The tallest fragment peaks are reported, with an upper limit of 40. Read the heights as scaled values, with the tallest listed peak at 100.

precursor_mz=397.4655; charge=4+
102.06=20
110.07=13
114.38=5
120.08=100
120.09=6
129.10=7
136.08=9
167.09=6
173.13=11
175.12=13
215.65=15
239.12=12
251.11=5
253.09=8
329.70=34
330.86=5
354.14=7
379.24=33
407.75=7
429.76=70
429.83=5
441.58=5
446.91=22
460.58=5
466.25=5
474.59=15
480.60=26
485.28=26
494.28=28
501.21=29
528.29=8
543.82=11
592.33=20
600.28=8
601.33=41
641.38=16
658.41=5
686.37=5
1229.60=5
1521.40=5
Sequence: FTHDVETVLDRVR
Reliability: almost certain
Theoretical neutral mass: 1585.8213 Da
Precursor mass error: +7.3 ppm
Cleavages seen: 10 of 12
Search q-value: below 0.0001
What each peak is:
102.06=20 (imm E)
110.07=13 (imm H)
114.38=5 (?)
120.08=100 (imm F)
120.09=6 (?)
129.10=7 (?)
136.08=9 (?)
167.09=6 (?)
173.13=11 (?)
175.12=13 (y1)
215.65=15 (y3++)
239.12=12 (internal TH)
251.11=5 (b4++)
253.09=8 (internal HD)
329.70=34 (y5++)
330.86=5 (?)
354.14=7 (internal THD)
379.24=33 (y6++)
407.75=7 (?)
429.76=70 (y7++)
429.83=5 (?)
441.58=5 (?)
446.91=22 (y11+++)
460.58=5 (?)
466.25=5 (?)
474.59=15 (?)
480.60=26 (y12+++)
485.28=26 (y8-H2O++)
494.28=28 (y8++)
501.21=29 (b4)
528.29=8 (y4-NH3)
543.82=11 (y9++)
592.33=20 (y10-H2O++)
600.28=8 (b5)
601.33=41 (y10++)
641.38=16 (y5-NH3)
658.41=5 (?)
686.37=5 (?)
1229.60=5 (?)
1521.40=5 (?)

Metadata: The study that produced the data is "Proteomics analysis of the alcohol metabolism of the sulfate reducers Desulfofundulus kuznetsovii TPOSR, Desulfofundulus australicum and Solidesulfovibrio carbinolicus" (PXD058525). Sample conditions: material: cells; genotype: wild type; treatment: electron donor: methanol; dose: 20 mM; medium: sulfate basal medium with cobalt and vitamin B12; time: mid-exponential phase. Digest: trypsin. Instrument = Orbitrap Exploris 480; fragmentation = HCD.